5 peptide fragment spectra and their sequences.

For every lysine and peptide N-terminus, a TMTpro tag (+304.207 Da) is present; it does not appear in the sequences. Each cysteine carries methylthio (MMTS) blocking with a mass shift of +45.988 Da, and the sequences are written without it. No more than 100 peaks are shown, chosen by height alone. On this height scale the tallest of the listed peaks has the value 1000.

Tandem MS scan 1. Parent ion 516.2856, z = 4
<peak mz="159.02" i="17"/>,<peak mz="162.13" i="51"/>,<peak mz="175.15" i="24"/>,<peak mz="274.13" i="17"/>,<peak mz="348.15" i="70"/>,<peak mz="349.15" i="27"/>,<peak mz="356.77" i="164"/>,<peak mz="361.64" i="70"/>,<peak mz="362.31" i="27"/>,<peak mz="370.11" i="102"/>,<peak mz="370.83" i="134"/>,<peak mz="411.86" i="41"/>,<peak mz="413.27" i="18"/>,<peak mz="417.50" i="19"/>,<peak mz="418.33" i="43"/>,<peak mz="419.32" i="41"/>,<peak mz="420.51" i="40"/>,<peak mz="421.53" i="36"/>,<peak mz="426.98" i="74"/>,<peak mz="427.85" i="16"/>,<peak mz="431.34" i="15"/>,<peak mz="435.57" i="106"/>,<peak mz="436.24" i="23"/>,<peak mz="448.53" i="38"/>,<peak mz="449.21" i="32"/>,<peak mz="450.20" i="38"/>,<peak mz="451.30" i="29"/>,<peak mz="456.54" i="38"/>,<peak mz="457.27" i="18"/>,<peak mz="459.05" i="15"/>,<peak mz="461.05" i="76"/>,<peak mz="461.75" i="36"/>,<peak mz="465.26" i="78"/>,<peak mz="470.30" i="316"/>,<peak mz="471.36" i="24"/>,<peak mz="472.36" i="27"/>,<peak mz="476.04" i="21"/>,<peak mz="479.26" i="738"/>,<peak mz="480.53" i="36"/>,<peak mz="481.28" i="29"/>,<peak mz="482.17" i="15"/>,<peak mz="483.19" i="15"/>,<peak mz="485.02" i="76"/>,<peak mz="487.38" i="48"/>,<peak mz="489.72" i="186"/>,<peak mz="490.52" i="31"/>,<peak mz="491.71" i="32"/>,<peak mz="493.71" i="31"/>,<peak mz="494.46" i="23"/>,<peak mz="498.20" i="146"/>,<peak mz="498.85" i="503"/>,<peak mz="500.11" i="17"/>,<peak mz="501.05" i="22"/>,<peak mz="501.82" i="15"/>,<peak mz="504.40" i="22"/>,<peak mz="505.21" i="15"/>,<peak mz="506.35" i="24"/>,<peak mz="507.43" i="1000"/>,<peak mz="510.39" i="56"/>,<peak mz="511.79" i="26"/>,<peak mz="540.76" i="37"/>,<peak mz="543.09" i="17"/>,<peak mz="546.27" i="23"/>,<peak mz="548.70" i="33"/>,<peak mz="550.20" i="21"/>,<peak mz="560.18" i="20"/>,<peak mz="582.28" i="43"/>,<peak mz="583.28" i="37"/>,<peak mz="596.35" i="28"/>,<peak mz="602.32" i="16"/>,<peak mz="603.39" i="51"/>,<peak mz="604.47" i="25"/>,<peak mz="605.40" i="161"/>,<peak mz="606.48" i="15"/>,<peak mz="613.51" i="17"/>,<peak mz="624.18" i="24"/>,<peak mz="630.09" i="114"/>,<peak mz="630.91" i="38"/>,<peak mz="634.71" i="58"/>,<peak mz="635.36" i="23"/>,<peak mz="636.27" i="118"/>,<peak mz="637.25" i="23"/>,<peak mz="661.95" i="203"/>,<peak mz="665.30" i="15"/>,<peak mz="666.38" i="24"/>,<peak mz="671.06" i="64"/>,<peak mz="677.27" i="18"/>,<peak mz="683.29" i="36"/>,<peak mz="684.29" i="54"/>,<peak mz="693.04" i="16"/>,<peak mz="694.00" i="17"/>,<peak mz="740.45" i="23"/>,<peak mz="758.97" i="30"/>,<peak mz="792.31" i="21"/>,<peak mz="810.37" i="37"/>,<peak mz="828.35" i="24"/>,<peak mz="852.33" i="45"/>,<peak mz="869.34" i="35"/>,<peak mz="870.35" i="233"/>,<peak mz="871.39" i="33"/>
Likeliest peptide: LQGHLENEDKDR
How sure: very likely, 90%
Other possibilities: none
Precursor error: +1.6 ppm | Matched intensity: 12%
Peak identities: [(175.15, "y1+"), (370.83, "b4++"), (418.33, "b1+"), (546.27, "b2+"), (603.39, "b3+"), (604.47, "b3+ isotope"), (605.40, "y7++"), (630.09, "b11+++"), (661.95, "y8++ or b9-H2O++"), (740.45, "b4+")]

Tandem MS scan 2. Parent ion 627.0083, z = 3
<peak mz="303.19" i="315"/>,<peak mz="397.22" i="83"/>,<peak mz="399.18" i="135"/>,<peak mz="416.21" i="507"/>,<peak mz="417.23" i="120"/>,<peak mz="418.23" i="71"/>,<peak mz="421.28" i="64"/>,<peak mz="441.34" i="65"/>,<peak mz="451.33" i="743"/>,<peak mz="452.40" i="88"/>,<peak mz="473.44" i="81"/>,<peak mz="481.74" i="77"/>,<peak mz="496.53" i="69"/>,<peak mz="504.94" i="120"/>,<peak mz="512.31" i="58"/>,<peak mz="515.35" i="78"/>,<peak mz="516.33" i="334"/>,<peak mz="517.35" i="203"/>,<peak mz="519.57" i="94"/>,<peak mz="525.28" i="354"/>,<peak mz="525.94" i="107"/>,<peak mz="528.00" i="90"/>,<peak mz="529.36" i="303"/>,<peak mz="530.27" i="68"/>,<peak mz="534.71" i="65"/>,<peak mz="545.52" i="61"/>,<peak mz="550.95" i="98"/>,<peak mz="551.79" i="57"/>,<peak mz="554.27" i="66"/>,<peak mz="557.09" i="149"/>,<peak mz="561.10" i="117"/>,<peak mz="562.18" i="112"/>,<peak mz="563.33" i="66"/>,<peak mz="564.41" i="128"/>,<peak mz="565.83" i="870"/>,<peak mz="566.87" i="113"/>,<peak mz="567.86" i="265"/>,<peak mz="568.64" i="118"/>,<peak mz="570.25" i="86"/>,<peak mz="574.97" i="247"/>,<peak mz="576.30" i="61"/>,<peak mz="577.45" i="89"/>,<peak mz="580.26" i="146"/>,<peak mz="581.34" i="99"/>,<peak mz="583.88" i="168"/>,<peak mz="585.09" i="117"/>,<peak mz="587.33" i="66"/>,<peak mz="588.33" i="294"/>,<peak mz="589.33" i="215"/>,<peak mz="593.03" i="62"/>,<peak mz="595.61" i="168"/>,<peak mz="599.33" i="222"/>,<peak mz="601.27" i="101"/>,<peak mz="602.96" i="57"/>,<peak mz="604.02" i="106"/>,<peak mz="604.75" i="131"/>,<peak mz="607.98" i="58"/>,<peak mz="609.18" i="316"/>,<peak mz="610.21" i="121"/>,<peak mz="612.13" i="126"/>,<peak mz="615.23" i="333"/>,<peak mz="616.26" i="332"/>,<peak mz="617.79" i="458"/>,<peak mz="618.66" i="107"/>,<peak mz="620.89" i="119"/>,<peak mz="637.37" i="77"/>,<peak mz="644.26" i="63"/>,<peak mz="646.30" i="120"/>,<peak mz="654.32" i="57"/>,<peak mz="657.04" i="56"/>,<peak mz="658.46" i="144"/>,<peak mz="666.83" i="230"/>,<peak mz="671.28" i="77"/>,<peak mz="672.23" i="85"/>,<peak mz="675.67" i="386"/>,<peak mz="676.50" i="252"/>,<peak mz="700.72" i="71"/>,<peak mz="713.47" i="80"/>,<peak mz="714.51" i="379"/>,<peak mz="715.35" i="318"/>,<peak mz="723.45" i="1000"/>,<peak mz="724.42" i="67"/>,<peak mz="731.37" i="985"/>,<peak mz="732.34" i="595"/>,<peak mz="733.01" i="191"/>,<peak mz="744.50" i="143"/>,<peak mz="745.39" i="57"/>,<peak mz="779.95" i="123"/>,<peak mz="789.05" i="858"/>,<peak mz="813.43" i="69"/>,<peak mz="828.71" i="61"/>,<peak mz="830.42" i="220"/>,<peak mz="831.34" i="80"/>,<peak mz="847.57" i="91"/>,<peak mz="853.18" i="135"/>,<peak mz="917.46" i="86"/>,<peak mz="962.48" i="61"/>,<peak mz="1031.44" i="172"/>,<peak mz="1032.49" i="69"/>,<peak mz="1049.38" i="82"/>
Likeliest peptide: LVASGDDSVDSLLQR
How sure: near certain, 99%
Other possibilities: none
Precursor error: +0.6 ppm | Matched intensity: 39%
Peak identities: [(303.19, "y2+"), (399.18, "y3-NH3+"), (416.21, "y3+"), (417.23, "y3+ isotope"), (481.74, "b7++"), (512.31, "y4-NH3+"), (516.33, "b8-H2O++ or y9++"), (525.28, "b8++"), (529.36, "y4+"), (530.27, "y4+ isotope"), (570.25, "b3-H2O+"), (574.97, "b9++"), (588.33, "b3+"), (599.33, "y5-NH3+"), (602.96, "y11++"), (646.30, "y12++"), (675.67, "b11++"), (723.45, "b12-H2O++"), (731.37, "y6+"), (789.05, "b13++"), (830.42, "y7+"), (831.34, "y7+ isotope"), (847.57, "b6+"), (853.18, "b14++"), (917.46, "y8+"), (962.48, "b7+"), (1049.38, "b8+")]

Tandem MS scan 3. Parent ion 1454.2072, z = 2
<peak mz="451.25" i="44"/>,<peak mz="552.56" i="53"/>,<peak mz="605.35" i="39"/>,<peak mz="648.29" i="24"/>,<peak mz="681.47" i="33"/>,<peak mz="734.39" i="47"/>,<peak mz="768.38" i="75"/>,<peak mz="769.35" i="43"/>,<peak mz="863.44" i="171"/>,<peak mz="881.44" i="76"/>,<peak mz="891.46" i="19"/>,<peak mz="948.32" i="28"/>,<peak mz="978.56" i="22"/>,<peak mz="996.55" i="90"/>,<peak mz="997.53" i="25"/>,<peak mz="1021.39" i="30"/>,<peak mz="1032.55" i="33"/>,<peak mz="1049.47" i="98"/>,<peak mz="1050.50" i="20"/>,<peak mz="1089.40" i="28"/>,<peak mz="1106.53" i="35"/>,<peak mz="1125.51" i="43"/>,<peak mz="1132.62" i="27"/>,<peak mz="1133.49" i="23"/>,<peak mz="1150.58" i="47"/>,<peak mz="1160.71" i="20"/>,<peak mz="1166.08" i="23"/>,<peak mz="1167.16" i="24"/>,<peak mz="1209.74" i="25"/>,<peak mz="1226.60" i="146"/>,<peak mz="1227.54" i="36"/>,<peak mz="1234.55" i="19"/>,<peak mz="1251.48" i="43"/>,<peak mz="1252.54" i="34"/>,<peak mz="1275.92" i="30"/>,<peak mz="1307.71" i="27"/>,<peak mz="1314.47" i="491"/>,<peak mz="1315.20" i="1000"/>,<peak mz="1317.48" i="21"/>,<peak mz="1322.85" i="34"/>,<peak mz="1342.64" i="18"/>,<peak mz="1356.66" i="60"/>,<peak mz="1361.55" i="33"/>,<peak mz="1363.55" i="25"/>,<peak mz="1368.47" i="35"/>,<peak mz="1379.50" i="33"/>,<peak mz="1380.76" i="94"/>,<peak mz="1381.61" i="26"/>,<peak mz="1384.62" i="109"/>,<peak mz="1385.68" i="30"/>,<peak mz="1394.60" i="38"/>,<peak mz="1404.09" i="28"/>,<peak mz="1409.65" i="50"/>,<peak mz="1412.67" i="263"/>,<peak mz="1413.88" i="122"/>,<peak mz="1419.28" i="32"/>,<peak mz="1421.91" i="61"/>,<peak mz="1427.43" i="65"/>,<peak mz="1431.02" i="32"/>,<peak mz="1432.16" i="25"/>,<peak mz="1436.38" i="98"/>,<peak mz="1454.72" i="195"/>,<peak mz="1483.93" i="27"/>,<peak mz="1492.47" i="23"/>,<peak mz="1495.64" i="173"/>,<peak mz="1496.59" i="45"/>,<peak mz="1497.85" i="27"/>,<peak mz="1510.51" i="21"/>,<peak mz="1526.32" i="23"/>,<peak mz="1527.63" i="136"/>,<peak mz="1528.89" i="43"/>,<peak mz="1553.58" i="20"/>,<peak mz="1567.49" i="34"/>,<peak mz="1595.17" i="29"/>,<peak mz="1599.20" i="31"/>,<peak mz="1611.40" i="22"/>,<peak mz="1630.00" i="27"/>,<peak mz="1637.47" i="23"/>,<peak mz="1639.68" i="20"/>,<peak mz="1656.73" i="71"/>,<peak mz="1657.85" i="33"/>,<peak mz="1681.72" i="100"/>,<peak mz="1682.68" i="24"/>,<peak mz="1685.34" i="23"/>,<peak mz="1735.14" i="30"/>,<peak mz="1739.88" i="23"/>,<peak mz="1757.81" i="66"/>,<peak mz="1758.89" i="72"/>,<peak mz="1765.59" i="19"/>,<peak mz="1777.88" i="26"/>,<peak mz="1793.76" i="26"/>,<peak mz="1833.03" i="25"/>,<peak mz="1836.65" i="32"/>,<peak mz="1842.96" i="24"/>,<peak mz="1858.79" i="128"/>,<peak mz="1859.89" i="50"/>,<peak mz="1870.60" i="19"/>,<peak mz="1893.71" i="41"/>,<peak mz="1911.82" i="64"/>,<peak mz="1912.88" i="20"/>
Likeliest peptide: NSVEEWTTEDWTEDLSETK
How sure: near certain, 99%
Other possibilities: none
Precursor error: +1.5 ppm | Matched intensity: 44%
Peak identities: [(451.25, "y1+"), (605.35, "b3+"), (681.47, "y3+"), (734.39, "b4+"), (768.38, "y4+"), (769.35, "y4+ isotope"), (863.44, "b5+"), (881.44, "y5+"), (978.56, "y6-H2O+"), (996.55, "y6+"), (997.53, "y6+ isotope"), (1021.39, "a6+"), (1032.55, "b6-NH3+"), (1049.47, "b6+"), (1050.50, "b6+ isotope"), (1125.51, "y7+"), (1132.62, "b7-H2O+"), (1150.58, "b7+"), (1226.60, "y8+"), (1227.54, "y8+ isotope"), (1234.55, "b8-NH3+"), (1251.48, "b8+"), (1252.54, "b8+ isotope"), (1363.55, "b9-NH3+"), (1380.76, "b9+"), (1381.61, "b9+ isotope"), (1394.60, "y9-H2O+"), (1412.67, "y9+"), (1495.64, "b10+"), (1496.59, "b10+ isotope"), (1527.63, "y10+"), (1639.68, "y11-NH3+"), (1656.73, "y11+"), (1657.85, "y11+ isotope"), (1681.72, "b11+"), (1682.68, "b11+ isotope"), (1739.88, "y12-H2O+"), (1757.81, "y12+"), (1758.89, "y12+ isotope"), (1858.79, "y13+"), (1859.89, "y13+ isotope"), (1893.71, "b13-H2O+"), (1911.82, "b13+"), (1912.88, "b13+ isotope")]

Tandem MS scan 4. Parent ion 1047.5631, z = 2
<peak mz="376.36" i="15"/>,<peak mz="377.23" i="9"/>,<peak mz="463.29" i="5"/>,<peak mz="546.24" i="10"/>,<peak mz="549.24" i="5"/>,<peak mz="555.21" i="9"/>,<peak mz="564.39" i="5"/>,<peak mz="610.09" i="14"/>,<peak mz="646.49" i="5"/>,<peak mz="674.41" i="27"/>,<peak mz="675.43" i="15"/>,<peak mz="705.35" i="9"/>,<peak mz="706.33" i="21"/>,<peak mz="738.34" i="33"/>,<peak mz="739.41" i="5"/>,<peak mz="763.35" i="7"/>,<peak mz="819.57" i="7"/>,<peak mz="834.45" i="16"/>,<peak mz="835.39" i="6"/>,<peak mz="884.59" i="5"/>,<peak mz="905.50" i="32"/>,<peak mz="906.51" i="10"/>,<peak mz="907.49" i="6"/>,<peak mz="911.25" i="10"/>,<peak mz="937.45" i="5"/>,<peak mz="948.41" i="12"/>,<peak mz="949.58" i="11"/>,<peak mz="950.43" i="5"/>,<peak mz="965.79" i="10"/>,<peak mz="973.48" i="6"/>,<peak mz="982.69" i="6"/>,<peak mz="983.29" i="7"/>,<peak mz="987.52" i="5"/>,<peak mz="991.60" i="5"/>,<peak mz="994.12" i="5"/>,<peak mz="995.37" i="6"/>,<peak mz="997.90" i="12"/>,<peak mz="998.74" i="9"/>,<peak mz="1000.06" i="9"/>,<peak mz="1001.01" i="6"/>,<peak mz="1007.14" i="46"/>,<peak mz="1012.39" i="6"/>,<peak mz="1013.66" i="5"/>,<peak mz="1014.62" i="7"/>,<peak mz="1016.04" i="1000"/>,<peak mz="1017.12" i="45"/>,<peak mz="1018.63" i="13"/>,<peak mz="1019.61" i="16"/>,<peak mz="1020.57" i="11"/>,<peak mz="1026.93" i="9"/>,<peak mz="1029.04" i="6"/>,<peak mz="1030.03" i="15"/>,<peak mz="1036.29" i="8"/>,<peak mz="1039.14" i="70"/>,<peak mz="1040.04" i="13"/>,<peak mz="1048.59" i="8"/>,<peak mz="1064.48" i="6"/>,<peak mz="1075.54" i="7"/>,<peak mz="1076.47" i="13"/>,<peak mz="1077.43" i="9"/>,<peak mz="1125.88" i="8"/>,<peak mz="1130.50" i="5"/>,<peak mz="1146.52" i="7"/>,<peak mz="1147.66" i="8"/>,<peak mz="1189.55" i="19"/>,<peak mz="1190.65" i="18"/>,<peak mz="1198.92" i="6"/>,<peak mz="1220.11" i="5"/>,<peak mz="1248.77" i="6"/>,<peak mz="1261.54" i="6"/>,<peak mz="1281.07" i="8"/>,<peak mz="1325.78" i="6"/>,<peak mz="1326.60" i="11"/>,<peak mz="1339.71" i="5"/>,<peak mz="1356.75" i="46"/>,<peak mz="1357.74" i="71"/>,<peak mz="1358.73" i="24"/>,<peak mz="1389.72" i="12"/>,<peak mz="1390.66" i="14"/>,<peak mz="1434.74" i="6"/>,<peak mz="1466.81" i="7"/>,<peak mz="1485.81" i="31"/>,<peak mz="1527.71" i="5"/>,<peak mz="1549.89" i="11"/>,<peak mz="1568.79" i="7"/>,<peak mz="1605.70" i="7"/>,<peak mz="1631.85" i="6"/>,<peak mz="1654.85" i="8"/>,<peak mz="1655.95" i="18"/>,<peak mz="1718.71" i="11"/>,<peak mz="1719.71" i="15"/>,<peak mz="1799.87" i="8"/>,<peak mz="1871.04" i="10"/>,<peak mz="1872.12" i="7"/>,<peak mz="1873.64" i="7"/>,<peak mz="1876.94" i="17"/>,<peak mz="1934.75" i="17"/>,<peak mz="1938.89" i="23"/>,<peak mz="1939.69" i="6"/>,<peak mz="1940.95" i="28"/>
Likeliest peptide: ASM[Oxidation]QPIQIAEGTGITTR
How sure: very likely, 90%
Other possibilities: none
Precursor error: +0.2 ppm | Matched intensity: 6%
Peak identities: [(738.34, "b4+"), (739.41, "b4+ isotope"), (905.50, "y9+"), (906.51, "y9+ isotope"), (1356.75, "y13+")]

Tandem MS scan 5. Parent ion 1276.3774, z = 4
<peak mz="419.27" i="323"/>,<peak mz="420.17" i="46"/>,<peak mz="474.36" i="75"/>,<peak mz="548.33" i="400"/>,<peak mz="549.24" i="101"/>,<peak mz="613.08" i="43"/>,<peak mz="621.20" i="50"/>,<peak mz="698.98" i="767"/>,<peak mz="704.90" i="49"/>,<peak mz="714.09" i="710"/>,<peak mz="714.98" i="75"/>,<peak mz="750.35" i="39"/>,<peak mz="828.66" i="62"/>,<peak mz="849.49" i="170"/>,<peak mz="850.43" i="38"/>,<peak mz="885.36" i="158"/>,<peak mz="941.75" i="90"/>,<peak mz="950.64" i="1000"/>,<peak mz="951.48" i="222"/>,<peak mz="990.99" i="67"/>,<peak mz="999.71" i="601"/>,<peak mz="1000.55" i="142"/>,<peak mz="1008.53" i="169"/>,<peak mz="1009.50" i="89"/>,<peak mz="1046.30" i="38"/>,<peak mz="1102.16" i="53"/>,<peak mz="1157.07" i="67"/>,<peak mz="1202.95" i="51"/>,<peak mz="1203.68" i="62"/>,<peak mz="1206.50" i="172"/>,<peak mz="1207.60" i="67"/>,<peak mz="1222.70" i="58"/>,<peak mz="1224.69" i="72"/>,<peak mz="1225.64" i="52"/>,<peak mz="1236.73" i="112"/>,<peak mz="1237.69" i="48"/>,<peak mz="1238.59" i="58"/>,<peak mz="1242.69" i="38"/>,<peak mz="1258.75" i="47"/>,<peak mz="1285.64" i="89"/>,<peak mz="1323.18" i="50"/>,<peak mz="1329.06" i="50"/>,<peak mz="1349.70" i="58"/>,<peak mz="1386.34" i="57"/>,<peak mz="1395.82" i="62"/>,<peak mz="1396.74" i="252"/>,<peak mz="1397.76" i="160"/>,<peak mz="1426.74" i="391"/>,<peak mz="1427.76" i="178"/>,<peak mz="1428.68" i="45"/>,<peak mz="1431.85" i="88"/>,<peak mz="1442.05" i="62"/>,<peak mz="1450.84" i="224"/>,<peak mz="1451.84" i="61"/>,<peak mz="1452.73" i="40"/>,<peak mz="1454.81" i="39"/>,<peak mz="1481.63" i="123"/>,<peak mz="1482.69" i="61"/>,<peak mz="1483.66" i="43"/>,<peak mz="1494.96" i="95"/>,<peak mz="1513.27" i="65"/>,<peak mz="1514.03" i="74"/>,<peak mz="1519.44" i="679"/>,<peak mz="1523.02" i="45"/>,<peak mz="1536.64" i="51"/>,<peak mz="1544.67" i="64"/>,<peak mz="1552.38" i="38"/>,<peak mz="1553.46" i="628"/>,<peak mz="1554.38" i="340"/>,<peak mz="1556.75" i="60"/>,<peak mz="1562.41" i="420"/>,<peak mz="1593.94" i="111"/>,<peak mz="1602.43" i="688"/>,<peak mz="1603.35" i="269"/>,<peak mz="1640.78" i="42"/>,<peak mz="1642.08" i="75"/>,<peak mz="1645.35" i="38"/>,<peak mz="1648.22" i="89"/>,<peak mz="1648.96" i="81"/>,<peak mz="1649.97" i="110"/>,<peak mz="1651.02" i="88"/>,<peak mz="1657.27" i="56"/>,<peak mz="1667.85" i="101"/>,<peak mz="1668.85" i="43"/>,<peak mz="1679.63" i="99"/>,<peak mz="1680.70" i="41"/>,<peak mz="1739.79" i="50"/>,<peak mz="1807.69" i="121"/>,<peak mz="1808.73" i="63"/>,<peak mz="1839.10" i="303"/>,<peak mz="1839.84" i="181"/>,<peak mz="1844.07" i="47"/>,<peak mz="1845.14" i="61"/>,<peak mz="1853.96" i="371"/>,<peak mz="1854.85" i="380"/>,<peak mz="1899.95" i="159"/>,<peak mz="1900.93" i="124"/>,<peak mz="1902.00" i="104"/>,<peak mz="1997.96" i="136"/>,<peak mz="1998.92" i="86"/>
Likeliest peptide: GADPFKGDPFQNDPFAEQQTTSTDPFGGDPFKESDPFR
How sure: near certain, 99%
Other possibilities: none
Precursor error: -0.4 ppm | Matched intensity: 63%
Peak identities: [(419.27, "y3+"), (420.17, "y3+ isotope"), (548.33, "b3+"), (549.24, "b3+ isotope"), (613.08, "b6++"), (621.20, "y5+"), (698.98, "b8++"), (714.09, "y9++"), (750.35, "y6+"), (828.66, "y12++"), (885.36, "b11++"), (950.64, "y14++"), (999.71, "b13++"), (1102.16, "y17++"), (1157.07, "b16++"), (1224.69, "b6+"), (1225.64, "b6+ isotope"), (1285.64, "b18++"), (1349.70, "b19++"), (1395.82, "y22++"), (1396.74, "b8+"), (1397.76, "b8+ isotope"), (1426.74, "y9+"), (1427.76, "y9+ isotope"), (1450.84, "b21++"), (1519.44, "y35+++"), (1553.46, "y25++"), (1562.41, "b35+++"), (1602.43, "b24++"), (1640.78, "b10+"), (1667.85, "y27++"), (1839.10, "b29++"), (1853.96, "y30++"), (1899.95, "y14+"), (1900.93, "y14+ isotope"), (1997.96, "b13+ or y15-NH3+")]

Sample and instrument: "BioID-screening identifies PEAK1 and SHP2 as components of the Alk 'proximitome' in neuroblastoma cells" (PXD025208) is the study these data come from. The biological material was derived from Homo sapiens. The sample: strain: neuroblastoma cell line expressing inducible ALK-BirA*; material: cells; extract: streptavidin pull-down of biotinylated proteins. Protease: trypsin. Mass spectrometer: Orbitrap Fusion Lumos. Fragmentation method: CID. Low-resolution MS/MS; allow 0.5 m/z on fragment masses.